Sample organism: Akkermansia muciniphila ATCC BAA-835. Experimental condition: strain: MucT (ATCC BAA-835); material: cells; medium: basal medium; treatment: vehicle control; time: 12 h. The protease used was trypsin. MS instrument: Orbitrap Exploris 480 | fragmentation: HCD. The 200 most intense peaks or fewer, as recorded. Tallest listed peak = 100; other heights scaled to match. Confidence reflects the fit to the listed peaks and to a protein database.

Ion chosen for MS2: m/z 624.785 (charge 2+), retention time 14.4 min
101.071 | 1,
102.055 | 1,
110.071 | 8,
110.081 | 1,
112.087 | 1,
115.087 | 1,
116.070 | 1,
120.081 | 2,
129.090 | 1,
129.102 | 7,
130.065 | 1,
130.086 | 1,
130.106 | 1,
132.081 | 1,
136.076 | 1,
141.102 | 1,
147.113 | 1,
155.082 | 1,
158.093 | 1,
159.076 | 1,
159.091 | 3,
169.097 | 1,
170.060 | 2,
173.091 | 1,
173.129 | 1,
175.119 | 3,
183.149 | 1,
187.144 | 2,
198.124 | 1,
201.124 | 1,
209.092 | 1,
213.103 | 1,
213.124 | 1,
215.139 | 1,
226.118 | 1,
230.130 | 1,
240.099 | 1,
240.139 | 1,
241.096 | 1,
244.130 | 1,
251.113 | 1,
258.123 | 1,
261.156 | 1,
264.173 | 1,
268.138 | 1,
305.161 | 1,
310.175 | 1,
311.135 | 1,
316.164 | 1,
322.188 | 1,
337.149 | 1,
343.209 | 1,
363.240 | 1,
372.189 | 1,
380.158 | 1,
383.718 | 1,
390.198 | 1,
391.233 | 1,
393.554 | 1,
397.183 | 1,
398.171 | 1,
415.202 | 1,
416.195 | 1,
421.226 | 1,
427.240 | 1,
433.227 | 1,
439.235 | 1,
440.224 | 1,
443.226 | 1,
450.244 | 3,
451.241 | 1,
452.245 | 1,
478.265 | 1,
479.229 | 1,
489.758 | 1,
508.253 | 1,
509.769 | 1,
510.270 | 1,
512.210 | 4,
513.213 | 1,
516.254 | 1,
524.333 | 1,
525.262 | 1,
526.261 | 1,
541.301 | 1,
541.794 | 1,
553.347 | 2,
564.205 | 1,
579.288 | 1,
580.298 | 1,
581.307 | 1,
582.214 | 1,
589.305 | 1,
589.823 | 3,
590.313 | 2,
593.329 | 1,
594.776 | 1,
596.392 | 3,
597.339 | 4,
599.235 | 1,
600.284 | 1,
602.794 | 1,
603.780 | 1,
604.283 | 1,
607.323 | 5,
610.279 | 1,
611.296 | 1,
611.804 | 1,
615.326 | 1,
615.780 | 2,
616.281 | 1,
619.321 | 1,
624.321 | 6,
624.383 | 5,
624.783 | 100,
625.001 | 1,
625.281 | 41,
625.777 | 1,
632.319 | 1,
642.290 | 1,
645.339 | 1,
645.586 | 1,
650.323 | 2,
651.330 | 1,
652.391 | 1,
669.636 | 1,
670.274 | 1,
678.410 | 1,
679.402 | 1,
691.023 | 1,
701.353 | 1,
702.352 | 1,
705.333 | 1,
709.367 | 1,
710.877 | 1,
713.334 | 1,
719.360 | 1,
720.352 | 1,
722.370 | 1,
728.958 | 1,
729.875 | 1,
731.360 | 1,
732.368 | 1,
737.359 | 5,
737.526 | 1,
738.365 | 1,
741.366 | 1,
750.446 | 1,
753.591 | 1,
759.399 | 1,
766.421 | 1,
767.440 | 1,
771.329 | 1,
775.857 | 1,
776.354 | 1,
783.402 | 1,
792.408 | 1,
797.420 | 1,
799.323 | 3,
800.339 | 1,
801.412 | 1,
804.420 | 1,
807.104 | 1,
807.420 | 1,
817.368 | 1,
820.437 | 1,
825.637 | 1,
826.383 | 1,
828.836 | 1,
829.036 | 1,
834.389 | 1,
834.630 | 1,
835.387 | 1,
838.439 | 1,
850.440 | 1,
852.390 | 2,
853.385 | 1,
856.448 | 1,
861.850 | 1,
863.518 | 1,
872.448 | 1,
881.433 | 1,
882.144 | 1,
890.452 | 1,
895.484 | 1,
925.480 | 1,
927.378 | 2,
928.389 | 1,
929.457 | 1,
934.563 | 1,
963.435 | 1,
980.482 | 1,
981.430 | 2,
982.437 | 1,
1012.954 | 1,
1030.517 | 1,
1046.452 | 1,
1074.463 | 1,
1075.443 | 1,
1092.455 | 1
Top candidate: [Gln->pyro-Glu]-QREDSAEQFR
Reliability: confident
PTMs: cyclisation to pyroglutamate on the N-terminus
Molecular formula: C51H77N17O20
Monoisotopic mass: 1247.5531 Da
Share of listed intensity explained: 61%
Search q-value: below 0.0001
Fragment assignments:
175.119 → y1
322.188 → y2
450.244 → y3
579.288 → y4
650.323 → y5
737.359 → y6
852.390 → y7
981.430 → y8
268.138 → b2
397.183 → b3
512.210 → b4
599.235 → b5
670.274 → b6
799.323 → b7
927.378 → b8
1074.463 → b9
158.093 → y1-NH3
305.161 → y2-NH3
632.319 → y5-H2O
251.113 → b2-NH3
380.158 → b3-NH3
582.214 → b5-NH3
771.329 → a7
1046.452 → a9
615.780 → precursor-H2O++
624.783 → precursor++
101.071 → immonium Q
102.055 → immonium E
112.087 → immonium R-NH3
120.081 → immonium F
513.213 → b4 13C
616.281 → precursor-H2O++ 13C
625.281 → precursor++ 13C
625.777 → precursor++ 13C2
651.330 → y5 13C
738.365 → y6 13C
928.389 → b8 13C
982.437 → y8 13C
Likely also present: VGRNPKNPDQDVPIPAR (3+, m/z 625.01): y3 343.209, b4 427.240, y5 553.347, b6 652.391, y7 767.440